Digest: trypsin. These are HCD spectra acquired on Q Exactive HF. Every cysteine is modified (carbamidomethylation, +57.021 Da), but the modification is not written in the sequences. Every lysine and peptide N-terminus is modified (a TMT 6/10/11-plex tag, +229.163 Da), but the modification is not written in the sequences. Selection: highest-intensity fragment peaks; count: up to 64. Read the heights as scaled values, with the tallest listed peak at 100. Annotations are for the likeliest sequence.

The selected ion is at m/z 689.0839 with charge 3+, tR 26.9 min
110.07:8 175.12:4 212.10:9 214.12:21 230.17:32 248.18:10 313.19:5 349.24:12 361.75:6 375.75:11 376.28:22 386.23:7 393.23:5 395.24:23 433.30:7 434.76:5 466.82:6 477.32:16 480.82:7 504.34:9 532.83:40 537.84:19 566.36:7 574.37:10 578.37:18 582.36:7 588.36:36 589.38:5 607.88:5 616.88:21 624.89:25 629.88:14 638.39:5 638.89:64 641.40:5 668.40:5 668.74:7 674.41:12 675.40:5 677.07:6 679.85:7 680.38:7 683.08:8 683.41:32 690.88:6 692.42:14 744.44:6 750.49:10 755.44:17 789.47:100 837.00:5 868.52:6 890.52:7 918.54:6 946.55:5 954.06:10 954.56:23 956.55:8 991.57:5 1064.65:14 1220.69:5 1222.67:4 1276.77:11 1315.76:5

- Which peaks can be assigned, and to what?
  789.47 → y5
638.89 → b7++
588.36 → b6++
230.17 → cleaved tag
683.41 → prec-NH3+++
395.24 → y5++
376.28 → y1
537.84 → b5++
578.37 → y3
477.32 → y2
629.88 → b7-H2O++
692.42 → y4
674.41 → y4-H2O
375.75 → b2++
1276.77 → b7
750.49 → b2
212.10 → internal-PN
683.08 → prec-H2O+++
890.52 → y6
480.82 → b4++
386.23 → y5-H2O++
744.44 → b9++
393.23 → b1
991.57 → y7
837.00 → y11++
1315.76 → y10

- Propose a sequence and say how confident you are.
  YKPLNTTPNTTK
Estimated confidence: secure, 99%
Close rivals: -